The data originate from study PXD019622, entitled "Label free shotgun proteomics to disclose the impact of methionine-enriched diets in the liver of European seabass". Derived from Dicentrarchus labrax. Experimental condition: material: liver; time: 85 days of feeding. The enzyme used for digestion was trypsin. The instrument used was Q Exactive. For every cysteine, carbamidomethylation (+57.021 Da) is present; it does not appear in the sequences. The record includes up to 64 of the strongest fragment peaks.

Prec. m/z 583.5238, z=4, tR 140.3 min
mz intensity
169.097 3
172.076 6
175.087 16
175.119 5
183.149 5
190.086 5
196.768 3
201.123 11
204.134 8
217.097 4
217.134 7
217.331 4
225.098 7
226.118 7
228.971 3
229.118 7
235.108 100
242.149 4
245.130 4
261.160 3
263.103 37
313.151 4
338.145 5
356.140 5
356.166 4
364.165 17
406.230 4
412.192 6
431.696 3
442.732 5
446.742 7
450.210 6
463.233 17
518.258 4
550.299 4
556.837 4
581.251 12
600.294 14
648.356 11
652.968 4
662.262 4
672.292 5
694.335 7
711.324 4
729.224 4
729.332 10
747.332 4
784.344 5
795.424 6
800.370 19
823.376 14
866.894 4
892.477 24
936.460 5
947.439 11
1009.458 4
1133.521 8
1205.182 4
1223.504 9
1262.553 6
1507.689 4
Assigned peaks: 204.13 is y2, 364.17 is y3, 463.23 is y4, 600.29 is y5, 729.33 is y6, 800.37 is y7, 947.44 is y8, 1133.52 is y9, 1262.55 is y10, 263.10 is b2, 711.32 is y6-H2O, 356.17 is y6-H2O 2+, 235.11 is a2, 225.10 is int. SH, 226.12 is int. PQ, 245.13 is int. MI, 261.16 is int. FL, 313.15 is int. PQS, 338.15 is int. AEH, 356.14 is int. SHM, 450.21 is int. PQSH, 581.25 is int. PQSHM, 694.34 is int. PQSHMI
Possible identities:
- DFLPQSHMIEWFAEHVCGK 0.99
Mods: only the fixed ones; Calculated monoisotopic mass: 2330.0612 Da; Intensity explained: 58%; Bonds covered: 10 of 18; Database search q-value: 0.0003; Order taken from the database: D1-F2, L3-I9, G18-K19